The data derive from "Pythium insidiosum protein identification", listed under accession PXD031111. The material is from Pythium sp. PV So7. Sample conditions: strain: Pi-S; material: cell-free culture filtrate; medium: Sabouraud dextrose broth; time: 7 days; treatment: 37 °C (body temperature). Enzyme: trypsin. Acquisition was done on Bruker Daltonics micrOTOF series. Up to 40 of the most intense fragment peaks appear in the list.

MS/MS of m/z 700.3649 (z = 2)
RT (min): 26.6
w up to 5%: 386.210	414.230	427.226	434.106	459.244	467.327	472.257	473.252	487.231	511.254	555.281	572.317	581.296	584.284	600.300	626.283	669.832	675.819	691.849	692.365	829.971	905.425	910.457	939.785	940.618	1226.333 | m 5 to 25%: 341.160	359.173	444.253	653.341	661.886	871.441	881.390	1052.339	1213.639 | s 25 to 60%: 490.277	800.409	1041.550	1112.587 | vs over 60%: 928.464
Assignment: WTALGAFYPFAR
Assignment confidence: very strong, 99%
PTMs: none
Molecular formula: C70H94N16O15
Mass error: +4.8 ppm
Matched intensity: 79%
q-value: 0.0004
Order taken from the database: P9-R12
Ions assigned:
490.277 y4
653.341 y5
800.409 y6
871.441 y7
928.464 y8
1041.550 y9
1112.587 y10
1213.639 y11
359.173 b3
472.257 b4
910.457 b8
473.252 y4-NH3
341.160 b3-H2O
691.849 parent-NH3^2